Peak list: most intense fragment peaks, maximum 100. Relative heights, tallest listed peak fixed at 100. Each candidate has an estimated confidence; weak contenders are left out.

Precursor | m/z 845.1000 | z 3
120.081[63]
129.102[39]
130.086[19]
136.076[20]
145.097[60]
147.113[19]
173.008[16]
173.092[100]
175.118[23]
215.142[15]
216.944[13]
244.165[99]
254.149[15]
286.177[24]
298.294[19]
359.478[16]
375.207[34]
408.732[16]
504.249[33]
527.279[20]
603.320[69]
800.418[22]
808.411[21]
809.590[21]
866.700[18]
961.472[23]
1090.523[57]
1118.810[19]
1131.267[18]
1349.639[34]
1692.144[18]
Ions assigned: y1-H2O (129.102), y1-NH3 (130.086), a2 (145.097), y1 (147.113), b2 (173.092), y2 (244.165), b3 (286.177), y3 (375.207), y4 (504.249), y5 (603.320), b9 (800.418), y8 (961.472), y9 (1090.523), y12 (1349.639)
Hits:
#1 TAITDAAGVASLLSTAEC[+57.0215]VVVEMPK: 90%
Elemental formula: C108H185N27O38S2
Theoretical neutral mass: 2532.2815 Da
Precursor mass error: -1.3 ppm
Matched intensity: 64%
Bond coverage: 11 of 24
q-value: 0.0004
Protein match: Heat shock protein 60 (TRIADDRAFT_54071, B3RR11)
Residues: 528-552
Observed mass: 2532.278 Da

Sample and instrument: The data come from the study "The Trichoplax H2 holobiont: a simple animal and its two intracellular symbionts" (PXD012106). The material is from Trichoplax sp. H2. Conditions of this sample: material: whole animals. The digest was prepared with trypsin. The measurements used Q Exactive as the mass spectrometer and HCD for fragmentation.